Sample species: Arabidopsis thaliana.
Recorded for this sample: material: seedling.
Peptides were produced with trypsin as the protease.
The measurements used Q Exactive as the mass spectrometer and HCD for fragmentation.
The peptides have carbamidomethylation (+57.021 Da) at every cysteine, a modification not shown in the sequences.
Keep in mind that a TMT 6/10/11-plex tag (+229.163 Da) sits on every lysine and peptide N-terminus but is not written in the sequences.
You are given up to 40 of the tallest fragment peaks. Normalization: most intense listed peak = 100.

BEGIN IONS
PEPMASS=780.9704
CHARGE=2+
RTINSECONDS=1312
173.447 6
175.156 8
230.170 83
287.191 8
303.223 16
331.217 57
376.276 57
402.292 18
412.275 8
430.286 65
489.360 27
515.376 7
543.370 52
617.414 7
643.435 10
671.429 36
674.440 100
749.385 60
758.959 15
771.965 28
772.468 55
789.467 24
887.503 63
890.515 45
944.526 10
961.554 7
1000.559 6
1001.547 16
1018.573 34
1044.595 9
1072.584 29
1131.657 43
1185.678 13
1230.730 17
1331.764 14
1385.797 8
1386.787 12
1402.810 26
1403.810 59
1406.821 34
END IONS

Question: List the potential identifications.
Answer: TVLQTDGQLK
Confidence: firm, 99%
Other possibilities: none

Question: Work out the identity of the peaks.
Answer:
y1 +K 376.276
y2 +L 489.360
y3 +Q 617.414
y4 +G 674.440
y5 +D 789.467
y6 +T 890.515
y7 +Q 1018.573
y8 +L 1131.657
y9 +V 1230.730
b1 +T 331.217
b2 +V 430.286
b3 +L 543.370
b4 +Q 671.429
b6 +TD 887.503
b7 +G 944.526
b8 +Q 1072.584
b9 +L 1185.678
y7-H2O 1000.559
y7-NH3 1001.547
b2-H2O 412.275
a1 303.223
a2 402.292
a3 515.376
a4 643.435
a8 1044.595
precursor-H2O++ 771.965
whole tag 230.170

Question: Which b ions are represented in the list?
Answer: b1, b2, b3, b4, b6, b7, b8 and b9.

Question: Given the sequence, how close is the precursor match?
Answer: Theoretical m/z = 780.9717, thus error = -1.7 ppm.